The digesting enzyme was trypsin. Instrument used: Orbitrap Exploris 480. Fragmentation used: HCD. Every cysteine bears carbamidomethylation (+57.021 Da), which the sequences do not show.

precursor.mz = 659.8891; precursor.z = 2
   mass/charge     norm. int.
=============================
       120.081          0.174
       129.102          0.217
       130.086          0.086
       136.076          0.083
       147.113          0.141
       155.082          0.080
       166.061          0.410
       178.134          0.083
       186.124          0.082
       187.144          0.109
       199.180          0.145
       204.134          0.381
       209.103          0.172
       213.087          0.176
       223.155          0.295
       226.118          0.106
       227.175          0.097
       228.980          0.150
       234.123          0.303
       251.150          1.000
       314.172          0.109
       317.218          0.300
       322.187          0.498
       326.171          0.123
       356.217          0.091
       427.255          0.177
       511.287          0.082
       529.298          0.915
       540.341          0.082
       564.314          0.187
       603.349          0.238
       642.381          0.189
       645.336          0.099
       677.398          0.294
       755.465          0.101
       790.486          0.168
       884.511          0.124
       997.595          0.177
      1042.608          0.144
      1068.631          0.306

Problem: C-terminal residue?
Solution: K = lysine.

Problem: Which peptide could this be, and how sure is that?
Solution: LHALELLPDIGK, almost certain

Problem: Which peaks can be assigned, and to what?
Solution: y1-H2O at 129.102, y1-NH3 at 130.086, y1 at 147.113, y2-H2O at 186.124, int LL-CO at 199.180, y2 at 204.134, int HA at 209.103, int PD at 213.087, a2 at 223.155, int LL at 227.175, b2 at 251.150, int ALE at 314.172, y3 at 317.218, b3 at 322.187, int LPD at 326.171, int LEL at 356.217, int ALEL at 427.255, y5-H2O at 511.287, y5 at 529.298, b5 at 564.314, y11++ at 603.349, y6 at 642.381, b6 at 677.398, y7 at 755.465, b7 at 790.486, y8 at 884.511, y9 at 997.595, y10 at 1068.631

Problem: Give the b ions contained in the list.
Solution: b2, b3, b5, b6 and b7.

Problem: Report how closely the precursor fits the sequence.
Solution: Compared with the calculated m/z (659.8901), the error amounts to -1.5 ppm.

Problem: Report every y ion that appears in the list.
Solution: y1, y2, y3, y5, y6, y7, y8, y9, y10 and y11.

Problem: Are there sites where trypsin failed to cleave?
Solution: It has none.